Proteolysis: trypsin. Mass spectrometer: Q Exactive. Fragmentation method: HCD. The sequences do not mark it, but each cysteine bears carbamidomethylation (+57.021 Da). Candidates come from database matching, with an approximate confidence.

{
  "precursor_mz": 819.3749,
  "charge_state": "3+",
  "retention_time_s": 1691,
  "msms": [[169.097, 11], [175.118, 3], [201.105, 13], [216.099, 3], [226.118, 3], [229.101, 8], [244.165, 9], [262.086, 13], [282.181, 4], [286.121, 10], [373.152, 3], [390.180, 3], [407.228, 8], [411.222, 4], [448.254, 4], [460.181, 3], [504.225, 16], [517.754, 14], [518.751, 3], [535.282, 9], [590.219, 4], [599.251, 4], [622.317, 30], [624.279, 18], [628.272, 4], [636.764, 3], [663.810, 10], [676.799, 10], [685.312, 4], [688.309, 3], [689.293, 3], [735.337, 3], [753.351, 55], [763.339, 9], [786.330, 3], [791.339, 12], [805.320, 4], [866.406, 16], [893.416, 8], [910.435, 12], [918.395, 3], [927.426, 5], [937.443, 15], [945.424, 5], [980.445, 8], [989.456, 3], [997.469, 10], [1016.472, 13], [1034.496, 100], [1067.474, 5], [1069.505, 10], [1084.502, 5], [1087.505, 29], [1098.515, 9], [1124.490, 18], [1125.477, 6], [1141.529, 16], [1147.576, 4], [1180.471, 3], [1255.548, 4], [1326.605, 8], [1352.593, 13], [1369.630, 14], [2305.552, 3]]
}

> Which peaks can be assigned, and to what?
175.118 y(1), 448.254 y(4), 535.282 y(5), 622.317 y(6), 753.351 y(7), 910.435 y(8), 997.469 y(9), 1084.502 y(10), 1141.529 y(11), 1369.630 y(13), 685.312 y(13)++, 945.424 b(9), 1016.472 b(10), 1087.505 b(11), 735.337 y(7)-H2O, 893.416 y(8)-NH3, 980.445 y(9)-NH3, 1067.474 y(10)-NH3, 1124.490 y(11)-NH3, 1255.548 y(12)-NH3, 628.272 y(12)-NH3++, 1352.593 y(13)-NH3, 676.799 y(13)-NH3++, 791.339 y(16)-NH3++, 927.426 b(9)-H2O, 1069.505 b(11)-H2O, 169.097 AP internal, 201.105 PM-CO internal, 229.101 PM internal, 286.121 PMG internal, 373.152 PMGS internal, 460.181 PMGSS internal

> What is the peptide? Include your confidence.
1) KSFSSFSSSAAPMGSSR[Deamidated]MSSSSVR, probability 0.90

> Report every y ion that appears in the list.
y1, y4, y5, y6, y7, y8, y9, y10, y11 and y13.

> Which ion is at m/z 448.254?
The ion at m/z 448.254 is y(4), corresponding to the last 4 residues (SSVR), charge 1+.

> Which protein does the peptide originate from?
Keratin, type II cytoskeletal cochleal (LOC106566974, A0A1S3LJL6), residues 31 to 54.

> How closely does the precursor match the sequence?
Error in ppm: -3.2 (calculated m/z 819.3775).